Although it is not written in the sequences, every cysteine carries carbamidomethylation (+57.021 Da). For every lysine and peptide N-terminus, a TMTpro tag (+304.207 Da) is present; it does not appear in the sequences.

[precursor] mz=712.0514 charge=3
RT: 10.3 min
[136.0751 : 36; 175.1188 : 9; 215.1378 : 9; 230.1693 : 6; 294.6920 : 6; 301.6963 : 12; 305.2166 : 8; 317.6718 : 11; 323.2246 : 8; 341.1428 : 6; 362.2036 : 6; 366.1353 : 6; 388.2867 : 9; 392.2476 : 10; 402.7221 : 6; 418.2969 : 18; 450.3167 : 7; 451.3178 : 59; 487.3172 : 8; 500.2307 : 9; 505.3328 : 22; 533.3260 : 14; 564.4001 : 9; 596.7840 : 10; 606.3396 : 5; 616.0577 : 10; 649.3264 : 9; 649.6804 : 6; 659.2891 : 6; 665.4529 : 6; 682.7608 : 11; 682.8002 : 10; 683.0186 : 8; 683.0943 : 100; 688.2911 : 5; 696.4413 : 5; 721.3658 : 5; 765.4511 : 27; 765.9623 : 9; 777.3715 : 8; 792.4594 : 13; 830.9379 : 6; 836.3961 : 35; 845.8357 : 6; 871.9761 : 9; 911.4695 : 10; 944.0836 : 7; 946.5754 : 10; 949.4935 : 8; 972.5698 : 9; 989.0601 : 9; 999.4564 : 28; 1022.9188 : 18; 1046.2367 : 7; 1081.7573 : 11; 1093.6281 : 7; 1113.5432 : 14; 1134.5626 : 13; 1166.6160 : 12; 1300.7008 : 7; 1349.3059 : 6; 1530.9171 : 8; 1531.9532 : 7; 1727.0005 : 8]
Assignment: EEASDYLELDTIK
Assignment confidence: 0.99
Next best: nothing close
Modified residues: only the fixed ones
Molecular formula: C82[13C]14H154N16[15N]4O33
Monoisotopic mass: 2133.1338 Da
Error: -0.7 ppm
Share of listed intensity explained: 23%
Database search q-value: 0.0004
Residues the ladder does not order: E1-S4, L7-D10
Explained peaks:
136.08: imm(Y)
451.32: y1
564.40: y2
606.34: a3
665.45: y3
721.37: b4
836.40: b5
999.46: b6

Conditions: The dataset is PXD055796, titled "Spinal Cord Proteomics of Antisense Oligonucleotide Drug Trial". The sample is from Homo sapiens. Recorded for this sample: run type: fraction series; material: spinal cord tissue; extract: high-pH reversed-phase peptide fraction; fraction: 60. Digestion enzyme: trypsin. The peptide ions were fragmented by HCD; the mass spectrometer was Orbitrap Astral.